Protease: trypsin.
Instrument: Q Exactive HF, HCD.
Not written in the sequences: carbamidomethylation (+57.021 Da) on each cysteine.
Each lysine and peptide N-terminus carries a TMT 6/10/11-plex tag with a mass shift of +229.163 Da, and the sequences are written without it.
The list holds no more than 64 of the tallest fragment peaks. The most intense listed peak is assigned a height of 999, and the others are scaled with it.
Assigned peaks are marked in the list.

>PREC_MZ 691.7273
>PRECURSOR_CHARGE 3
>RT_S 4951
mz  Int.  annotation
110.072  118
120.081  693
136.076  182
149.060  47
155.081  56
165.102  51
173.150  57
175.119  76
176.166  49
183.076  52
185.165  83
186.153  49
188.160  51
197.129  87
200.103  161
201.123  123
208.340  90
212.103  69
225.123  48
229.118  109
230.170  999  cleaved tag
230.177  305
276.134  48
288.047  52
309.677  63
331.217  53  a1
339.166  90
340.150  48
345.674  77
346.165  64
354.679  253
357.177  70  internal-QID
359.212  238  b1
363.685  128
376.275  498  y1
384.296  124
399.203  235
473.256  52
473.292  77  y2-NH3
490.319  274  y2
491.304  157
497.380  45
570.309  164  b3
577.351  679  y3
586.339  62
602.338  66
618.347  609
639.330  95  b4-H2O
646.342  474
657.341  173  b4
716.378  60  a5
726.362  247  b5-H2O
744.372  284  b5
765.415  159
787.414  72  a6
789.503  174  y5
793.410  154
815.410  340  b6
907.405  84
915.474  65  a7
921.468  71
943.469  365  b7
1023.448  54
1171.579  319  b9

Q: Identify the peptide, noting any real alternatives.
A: EPNSSAQIDIVISNK
Probability correct: 99%
Alternative assignments: none found

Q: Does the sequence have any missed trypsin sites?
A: It has none.

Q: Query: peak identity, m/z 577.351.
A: m/z 577.351 is assigned as y3, that is, the last 3 residues (SNK), charge 1+.

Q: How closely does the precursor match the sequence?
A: Error in ppm: +3.9 (calculated m/z 691.7246).

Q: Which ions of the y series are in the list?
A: y1, y2, y3 and y5.